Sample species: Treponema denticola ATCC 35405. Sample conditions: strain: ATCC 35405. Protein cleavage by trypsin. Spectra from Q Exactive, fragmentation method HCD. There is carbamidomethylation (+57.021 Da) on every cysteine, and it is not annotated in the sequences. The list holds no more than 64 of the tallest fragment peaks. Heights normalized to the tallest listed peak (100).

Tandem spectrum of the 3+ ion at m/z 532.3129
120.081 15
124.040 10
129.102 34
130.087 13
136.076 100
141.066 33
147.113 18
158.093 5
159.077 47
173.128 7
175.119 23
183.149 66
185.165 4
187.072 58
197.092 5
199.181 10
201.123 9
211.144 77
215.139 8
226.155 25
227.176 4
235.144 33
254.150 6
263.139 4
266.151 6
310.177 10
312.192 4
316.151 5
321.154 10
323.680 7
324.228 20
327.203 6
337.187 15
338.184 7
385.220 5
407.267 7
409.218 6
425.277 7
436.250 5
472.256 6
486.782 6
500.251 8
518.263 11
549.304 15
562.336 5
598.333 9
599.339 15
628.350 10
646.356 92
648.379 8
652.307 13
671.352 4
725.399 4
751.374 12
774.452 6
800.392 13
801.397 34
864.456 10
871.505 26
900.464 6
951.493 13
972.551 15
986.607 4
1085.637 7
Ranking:
- GELPLITPKPPAAYK 0.99
Backbone bonds with an ion: 9 of 14
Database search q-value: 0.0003
Protein match: Pyruvate, phosphate dikinase (ppdK, Q73MK7)
Species: Treponema denticola
Order not shown by the fragments: G1-E2, L3-L5, P11-A13
Fragment matches:
mz,ion
129.10,y1-H2O
130.09,y1-NH3
136.08,Imm-Y
147.11,y1
159.08,a2
183.15,internal LP-CO
187.07,b2
199.18,internal LI-CO
211.14,internal LP
215.14,internal IT
226.16,internal PK
227.18,internal LI
266.15,internal PPA
310.18,y2
312.19,internal ITP
323.68,y6^2
324.23,internal LPL
327.20,internal TPK
337.19,internal PPAA
425.28,internal PLIT
486.78,y9^2
500.25,internal PPAAY
549.30,y5
562.34,internal PKPPAA
646.36,y6
774.45,y7
871.51,y8
972.55,y9
1085.64,y10